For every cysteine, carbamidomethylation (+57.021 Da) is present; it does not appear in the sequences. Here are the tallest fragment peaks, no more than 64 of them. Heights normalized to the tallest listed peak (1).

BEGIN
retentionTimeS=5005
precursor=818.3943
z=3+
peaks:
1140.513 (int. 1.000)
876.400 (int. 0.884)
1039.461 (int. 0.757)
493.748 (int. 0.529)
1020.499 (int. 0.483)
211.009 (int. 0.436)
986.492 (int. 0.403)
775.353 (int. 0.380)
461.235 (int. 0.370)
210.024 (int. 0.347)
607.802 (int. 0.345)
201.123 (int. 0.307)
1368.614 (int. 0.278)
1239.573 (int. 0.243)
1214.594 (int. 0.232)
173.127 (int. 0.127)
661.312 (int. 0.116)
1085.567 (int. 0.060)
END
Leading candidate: VTGSKVNGNEVEVTYTNAEGEQK
Confidence: probable, 90%
Mods: none
Molecular formula: C102H165N29O41
Monoisotopic mass: 2452.1718 Da
Precursor error: -4.4 ppm
Bond coverage: 10 of 22
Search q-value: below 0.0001
Identified fragments:
461.235  y4
661.312  y6
775.353  y7
876.400  y8
1039.461  y9
1140.513  y10
1239.573  y11
1368.614  y12
201.123  b2
986.492  b10
493.748  b10++
1085.567  b11
1214.594  b12
607.802  b12++
173.127  a2

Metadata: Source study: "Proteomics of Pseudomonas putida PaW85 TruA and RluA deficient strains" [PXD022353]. The sample comes from Pseudomonas putida KT2440. Sample details: strain: PaW85 (KT2440 isogenic); material: whole cells; genotype: wild type; medium: M9 glucose + casamino acids; time: mid-log phase. The protease used was trypsin. Note that the instrument was LTQ Orbitrap XL.